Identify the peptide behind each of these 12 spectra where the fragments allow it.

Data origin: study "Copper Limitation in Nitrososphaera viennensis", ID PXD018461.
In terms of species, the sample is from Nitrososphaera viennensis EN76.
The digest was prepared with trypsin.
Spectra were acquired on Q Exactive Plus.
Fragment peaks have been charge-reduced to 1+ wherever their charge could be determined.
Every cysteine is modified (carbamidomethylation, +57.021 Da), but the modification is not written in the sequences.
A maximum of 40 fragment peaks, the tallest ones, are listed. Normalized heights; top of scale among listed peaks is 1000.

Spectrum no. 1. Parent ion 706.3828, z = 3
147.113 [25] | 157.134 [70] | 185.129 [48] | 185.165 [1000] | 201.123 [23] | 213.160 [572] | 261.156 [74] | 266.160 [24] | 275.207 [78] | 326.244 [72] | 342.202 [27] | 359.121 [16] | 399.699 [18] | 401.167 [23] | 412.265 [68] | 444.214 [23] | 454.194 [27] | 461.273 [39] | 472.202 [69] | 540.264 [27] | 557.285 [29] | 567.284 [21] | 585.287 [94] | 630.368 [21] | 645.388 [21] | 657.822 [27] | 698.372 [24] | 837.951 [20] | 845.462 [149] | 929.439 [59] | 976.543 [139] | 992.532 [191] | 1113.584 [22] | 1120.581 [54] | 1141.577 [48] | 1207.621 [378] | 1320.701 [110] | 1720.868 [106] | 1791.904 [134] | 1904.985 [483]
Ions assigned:
ion	m/z
y1 +K	147.113
y3 +GG	261.156
y5 +TV	461.273
y7 +AL	645.388
y10 +PSF	976.543
y18	1904.985
b2 +LV	213.160
b10	1141.577
b9-H2O	992.532
a2	185.165
a10	1113.584
internal-AL-CO	157.134
internal-AL	185.129
internal-TV	201.123
Proposed sequence: LVCALERAPMPSFALTVGGK - 0.90
Share of listed intensity explained: 62%
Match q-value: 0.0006
From protein: Uncharacterized protein (NVIE_017090, A0A060HS38)
Order taken from the database: L1-V2, C3-M10, P11-F13, A14-L15, T16-V17

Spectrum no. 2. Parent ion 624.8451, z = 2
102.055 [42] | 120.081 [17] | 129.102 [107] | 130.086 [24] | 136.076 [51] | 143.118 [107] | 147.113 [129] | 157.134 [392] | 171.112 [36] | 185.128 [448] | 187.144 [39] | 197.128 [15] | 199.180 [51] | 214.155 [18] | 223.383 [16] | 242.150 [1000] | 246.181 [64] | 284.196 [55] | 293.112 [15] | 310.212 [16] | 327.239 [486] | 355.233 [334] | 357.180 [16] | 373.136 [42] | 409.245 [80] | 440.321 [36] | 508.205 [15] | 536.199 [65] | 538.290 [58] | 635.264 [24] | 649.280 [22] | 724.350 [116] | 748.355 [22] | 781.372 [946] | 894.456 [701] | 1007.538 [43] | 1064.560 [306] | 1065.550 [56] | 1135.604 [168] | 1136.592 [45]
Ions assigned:
ion	m/z
y1 +K	147.113
y2 +V	246.181
y3 +Y	409.245
y4 +E	538.290
y6 +GE	724.350
y7 +G	781.372
y8 +I	894.456
y9 +L	1007.538
y10 +G	1064.560
y11 +A	1135.604
b2 +IA	185.128
b3 +G	242.150
b4 +L	355.233
y1-H2O	129.102
y1-NH3	130.086
a2	157.134
a3	214.155
a4	327.239
internal-GL-CO	143.118
internal-GL	171.112
internal-GLI	284.196
internal-EY	293.112
internal-GGEE	373.136
imm. E	102.055
imm. Y	136.076
Proposed sequence: IAGLIGGEEYVK - 0.99
Share of listed intensity explained: 93%
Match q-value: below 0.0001
From protein: Transcription factor E (tfe, A0A060HLC0)
Order taken from the database: G7-E8

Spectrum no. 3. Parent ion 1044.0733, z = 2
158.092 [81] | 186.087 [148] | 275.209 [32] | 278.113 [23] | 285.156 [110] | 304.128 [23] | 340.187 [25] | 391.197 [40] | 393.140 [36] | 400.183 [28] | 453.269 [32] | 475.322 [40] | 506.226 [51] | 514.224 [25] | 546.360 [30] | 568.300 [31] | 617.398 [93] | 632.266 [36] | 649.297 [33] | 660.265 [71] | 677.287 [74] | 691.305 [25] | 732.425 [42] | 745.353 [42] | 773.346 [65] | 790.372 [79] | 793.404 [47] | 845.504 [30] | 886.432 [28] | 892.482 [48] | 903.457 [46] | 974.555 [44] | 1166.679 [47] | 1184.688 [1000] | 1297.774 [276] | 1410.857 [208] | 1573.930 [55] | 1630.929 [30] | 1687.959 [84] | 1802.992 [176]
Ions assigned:
ion	m/z
y2 +KK	275.209
y4 +TV	475.322
y5 +A	546.360
y6 +A	617.398
y7 +D	732.425
y8 +I	845.504
y9 +E	974.555
y11 +PI	1184.688
y12 +L	1297.774
y13 +L	1410.857
y14 +Y	1573.930
y15 +G	1630.929
y16 +G	1687.959
y17 +D	1802.992
b2 +NA	186.087
b3 +V	285.156
b4 +D	400.183
b6 +GG	514.224
b7 +Y	677.287
b8 +L	790.372
b9 +L	903.457
y11-H2O	1166.679
b7-NH3	660.265
b8-NH3	773.346
b9-NH3	886.432
a2	158.092
a7	649.297
internal-GGY	278.113
internal-PIE	340.187
internal-GGYL	391.197
internal-DGGY	393.140
internal-LPIE	453.269
internal-PIEID	568.300
Proposed sequence: NAVDGGYLLPIEIDAATVKK - 0.99
Share of listed intensity explained: 92%
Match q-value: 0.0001
From protein: 3-isopropylmalate dehydratase small subunit (leuD2, A0A060HL52)
Order taken from the database: N1-A2, P10-I11, T17-V18

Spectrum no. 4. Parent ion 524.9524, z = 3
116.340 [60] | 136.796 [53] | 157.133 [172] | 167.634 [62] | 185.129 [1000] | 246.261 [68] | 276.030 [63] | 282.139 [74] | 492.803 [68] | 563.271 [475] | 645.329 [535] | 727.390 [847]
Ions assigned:
ion	m/z
y6	727.390
y11++	645.329
b2 +LA	185.129
a2	157.133
internal-PGRHD	563.271
Proposed sequence: LAVPGRHDPCVVPR - 0.60; or anything else - 0.40

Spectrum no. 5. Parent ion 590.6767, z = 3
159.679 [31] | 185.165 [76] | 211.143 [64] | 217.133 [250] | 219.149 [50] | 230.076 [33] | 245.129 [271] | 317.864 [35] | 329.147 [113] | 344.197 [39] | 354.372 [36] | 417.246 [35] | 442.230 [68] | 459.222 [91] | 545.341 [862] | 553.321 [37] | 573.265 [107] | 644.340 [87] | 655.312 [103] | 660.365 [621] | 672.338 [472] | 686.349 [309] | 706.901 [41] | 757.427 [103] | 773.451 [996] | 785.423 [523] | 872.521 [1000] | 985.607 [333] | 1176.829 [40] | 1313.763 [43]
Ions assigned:
ion	m/z
y4	545.341
y5 +D	660.365
y6 +I	773.451
y7 +V	872.521
y8 +L	985.607
y11 +DNV	1313.763
y12++ +V	706.901
b2 +IP	211.143
b6	686.349
b7 +V	785.423
a7	757.427
internal-PF-CO	217.133
internal-DN	230.076
internal-PF	245.129
internal-VDN	329.147
internal-PFV	344.197
internal-DNVL	442.230
internal-PFVD	459.222
internal-PFVDN	573.265
internal-PFVDNV	672.338
Proposed sequence: IPFVDNVLVIDIREK - 0.99
Share of listed intensity explained: 92%
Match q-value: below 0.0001
From protein: Stomatin-like protein (NVIE_014050, A0A060HG84)
Order taken from the database: I1-P2, D5-N6, I12-K15

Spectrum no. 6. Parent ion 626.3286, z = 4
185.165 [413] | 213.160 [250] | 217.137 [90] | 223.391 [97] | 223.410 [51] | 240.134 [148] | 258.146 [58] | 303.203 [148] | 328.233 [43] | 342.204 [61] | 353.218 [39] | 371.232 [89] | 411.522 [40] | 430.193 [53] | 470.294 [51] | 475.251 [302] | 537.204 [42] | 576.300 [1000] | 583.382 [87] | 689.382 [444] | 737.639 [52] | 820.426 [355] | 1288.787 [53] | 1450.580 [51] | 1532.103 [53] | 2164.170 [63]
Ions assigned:
ion	m/z
y3 +GVK	303.203
y5 +GD	475.251
y6 +T	576.300
y7 +I	689.382
y8 +M	820.426
b2 +VI	213.160
b3 +E	342.204
b4 +K	470.294
b5 +L	583.382
a2	185.165
internal-EK-H2O	240.134
internal-EK	258.146
internal-IEK-H2O	353.218
internal-IEK	371.232
Proposed sequence: VIEKLPDALKAECSQMITGDGVK - 0.90
Share of listed intensity explained: 83%
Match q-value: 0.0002
From protein: Alpha-D-phosphohexomutase (NVIE_015310, A0A060HRE7)
Order taken from the database: V1-I2, P6-Q15, G19-D20, G21-K23

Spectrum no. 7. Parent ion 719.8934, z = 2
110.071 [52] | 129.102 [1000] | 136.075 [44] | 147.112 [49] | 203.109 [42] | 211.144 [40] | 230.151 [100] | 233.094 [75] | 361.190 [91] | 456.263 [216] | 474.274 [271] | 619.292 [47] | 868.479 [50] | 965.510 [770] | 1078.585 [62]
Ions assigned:
ion	m/z
y1 +K	147.112
y8	965.510
y9 +L	1078.585
b2 +MT	233.094
b3 +K	361.190
b4 +L	474.274
y1-H2O	129.102
y2-H2O	230.151
b4-H2O	456.263
internal-LP	211.144
internal-PMFDK	619.292
Proposed sequence: MTKLPMFDKVTK - 0.90
Share of listed intensity explained: 94%
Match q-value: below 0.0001
From protein: Putative ferredoxin-dependent sulfite reductase (sir, A0A060HMR1)
Order taken from the database: M1-T2, P5-T11

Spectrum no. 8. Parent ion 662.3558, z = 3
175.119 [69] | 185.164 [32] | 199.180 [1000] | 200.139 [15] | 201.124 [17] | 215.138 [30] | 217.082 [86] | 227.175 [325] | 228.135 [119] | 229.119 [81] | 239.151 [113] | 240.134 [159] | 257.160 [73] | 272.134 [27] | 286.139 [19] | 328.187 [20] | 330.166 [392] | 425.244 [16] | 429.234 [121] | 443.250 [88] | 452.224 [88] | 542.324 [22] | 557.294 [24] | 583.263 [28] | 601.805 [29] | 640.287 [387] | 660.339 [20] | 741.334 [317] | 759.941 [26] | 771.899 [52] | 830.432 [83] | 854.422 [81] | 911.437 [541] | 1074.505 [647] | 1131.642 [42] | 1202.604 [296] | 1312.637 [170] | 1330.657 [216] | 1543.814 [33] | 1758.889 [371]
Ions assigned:
ion	m/z
y1 +R	175.119
y3 +YN	452.224
y4 +M	583.263
y5 +G	640.287
y6 +T	741.334
y7 +L	854.422
y8 +G	911.437
y9 +Y	1074.505
y10 +K	1202.604
y10++	601.805
y11 +Q	1330.657
y15	1758.889
b2 +LI	227.175
b4 +TD	443.250
b10	1131.642
y2-NH3	272.134
y11-H2O	1312.637
b4-H2O	425.244
a2	199.180
internal-VQ-CO	200.139
internal-DL-CO	201.124
internal-IT	215.138
internal-TD	217.082
internal-VQ	228.135
internal-DL	229.119
internal-QK	257.160
internal-DLV	328.187
internal-ITD	330.166
internal-TDLV	429.234
Proposed sequence: LITDLVQKYGLTGMYNR - 0.99
Share of listed intensity explained: 91%
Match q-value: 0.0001
From protein: Ketol-acid reductoisomerase (NADP(+)) (ilvC, A0A060HPS6)
Order taken from the database: T3-D4, L5-V6, Y15-N16

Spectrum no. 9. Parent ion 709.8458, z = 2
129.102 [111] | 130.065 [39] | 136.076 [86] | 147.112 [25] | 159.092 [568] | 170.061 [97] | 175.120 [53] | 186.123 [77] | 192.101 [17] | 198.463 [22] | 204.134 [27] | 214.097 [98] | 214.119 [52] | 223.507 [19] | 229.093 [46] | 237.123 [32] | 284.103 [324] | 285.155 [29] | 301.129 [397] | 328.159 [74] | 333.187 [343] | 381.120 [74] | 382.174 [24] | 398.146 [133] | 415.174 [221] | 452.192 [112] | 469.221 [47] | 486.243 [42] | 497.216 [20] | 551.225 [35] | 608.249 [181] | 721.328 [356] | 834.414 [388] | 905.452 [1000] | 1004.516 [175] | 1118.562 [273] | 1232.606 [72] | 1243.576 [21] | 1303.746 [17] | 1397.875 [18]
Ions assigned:
ion	m/z
y1 +R	175.120
y3 +GT	333.187
y5 +CD	608.249
y6 +I	721.328
y7 +I	834.414
y8 +A	905.452
y9 +V	1004.516
y10 +N	1118.562
y11 +N	1232.606
b2 +WN	301.129
b3 +N	415.174
b2-NH3	284.103
b3-NH3	398.146
b4-NH3	497.216
internal-NV-CO	186.123
internal-NV	214.119
internal-NN	229.093
internal-NVA	285.155
internal-NNV	328.159
imm. W	159.092
Proposed sequence: WNNVAIICDGTR - 0.99
Share of listed intensity explained: 83%
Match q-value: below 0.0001
From protein: NAD(P)-dependent malic enzyme (ytsJ, A0A060HL99)
Order taken from the database: C8-D9, G10-T11

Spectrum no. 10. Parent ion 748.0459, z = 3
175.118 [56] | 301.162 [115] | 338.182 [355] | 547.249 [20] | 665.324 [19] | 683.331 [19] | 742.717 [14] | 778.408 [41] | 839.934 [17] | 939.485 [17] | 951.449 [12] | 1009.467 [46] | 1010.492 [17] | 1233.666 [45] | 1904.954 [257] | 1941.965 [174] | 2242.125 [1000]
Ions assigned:
ion	m/z
y1 +R	175.118
y2 +Y	338.182
y5 +TPE	665.324
y6 +I	778.408
y10	1233.666
y16	1941.965
b3 +GSR	301.162
b9	1009.467
b12++ +RAE	683.331
b15++ +VIT	839.934
b17 +PE	1904.954
y4-NH3	547.249
p	2242.125
Proposed sequence: GSRPAYVYDRAEVITPEYR - 0.90
Share of listed intensity explained: 97%
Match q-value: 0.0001
From protein: TPM domain-containing protein (NVIE_017510, A0A060HHE5)
Order taken from the database: G1-R3, P4-D9, R10-E12, P16-E17

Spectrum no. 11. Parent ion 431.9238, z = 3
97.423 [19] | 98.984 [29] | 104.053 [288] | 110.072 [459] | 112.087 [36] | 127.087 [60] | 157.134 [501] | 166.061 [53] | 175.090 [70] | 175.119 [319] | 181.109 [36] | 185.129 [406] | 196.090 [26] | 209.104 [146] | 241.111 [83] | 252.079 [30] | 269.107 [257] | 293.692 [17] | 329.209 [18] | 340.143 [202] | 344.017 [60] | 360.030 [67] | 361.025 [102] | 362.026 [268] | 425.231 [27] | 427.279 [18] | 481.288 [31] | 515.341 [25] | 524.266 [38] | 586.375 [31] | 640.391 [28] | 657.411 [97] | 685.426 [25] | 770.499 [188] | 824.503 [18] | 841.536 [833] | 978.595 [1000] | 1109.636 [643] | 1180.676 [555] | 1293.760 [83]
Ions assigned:
ion	m/z
y1 +R	175.119
y4 +AIR	515.341
y5 +A	586.375
y5++	293.692
y6 +A	657.411
y6++	329.209
y7 +I	770.499
y8 +A	841.536
y9 +H	978.595
y10 +M	1109.636
y11 +A	1180.676
b2 +LA	185.129
b5 +MHA	524.266
y3-NH3	427.279
y6-NH3	640.391
y8-NH3	824.503
y9-NH3++	481.288
a2	157.134
p	1293.760
internal-HA-CO	181.109
internal-HA	209.104
internal-MH-CO	241.111
internal-MH	269.107
internal-AMH	340.143
imm. M	104.053
imm. H	110.072
imm. R-NH3	112.087
Proposed sequence: LAMHAIAAAIRR - 0.99
Share of listed intensity explained: 88%
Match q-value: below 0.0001
From protein: Proteasome subunit beta (psmB2, A0A060HI51)
Order taken from the database: A9-R11

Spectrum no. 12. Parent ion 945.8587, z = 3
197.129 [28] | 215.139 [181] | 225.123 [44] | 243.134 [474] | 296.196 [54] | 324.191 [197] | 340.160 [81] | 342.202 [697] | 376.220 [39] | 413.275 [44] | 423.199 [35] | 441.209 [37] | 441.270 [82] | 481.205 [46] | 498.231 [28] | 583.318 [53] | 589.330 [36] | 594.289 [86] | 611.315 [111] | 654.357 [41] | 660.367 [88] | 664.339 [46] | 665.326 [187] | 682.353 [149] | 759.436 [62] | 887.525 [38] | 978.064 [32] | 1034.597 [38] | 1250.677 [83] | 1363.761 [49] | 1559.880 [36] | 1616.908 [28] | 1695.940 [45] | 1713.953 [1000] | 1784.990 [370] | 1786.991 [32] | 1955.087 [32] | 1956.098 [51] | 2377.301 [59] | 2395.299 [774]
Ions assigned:
ion	m/z
y3 +QTK	376.220
y5 +NV	589.330
y6 +A	660.367
y7 +V	759.436
y8 +K	887.525
y9 +F	1034.597
y11 +SE	1250.677
y12 +L	1363.761
y14 +PV	1559.880
y15 +G	1616.908
y16 +P	1713.953
y17 +A	1784.990
y19 +GI	1955.087
y24	2395.299
b2 +EI	243.134
b3 +V	342.202
b4 +V	441.270
y16-H2O	1695.940
y24-H2O	2377.301
b2-H2O	225.123
b3-H2O	324.191
a2	215.139
a4	413.275
internal-VP	197.129
internal-VVP	296.196
internal-PAGN	340.160
internal-PAGNT	441.209
internal-PAGNTG	498.231
y19 M+1	1956.098
Proposed sequence: EIVVPAGNTGIAPGPVLSEFKVANVQTK - 0.99
Share of listed intensity explained: 85%
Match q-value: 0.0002
From protein: Large ribosomal subunit protein uL10 (rpl10p, A0A060HH77)
Order taken from the database: E1-I2, P5-T9, G10-I11, P15-V16, S18-E19, N24-V25, Q26-K28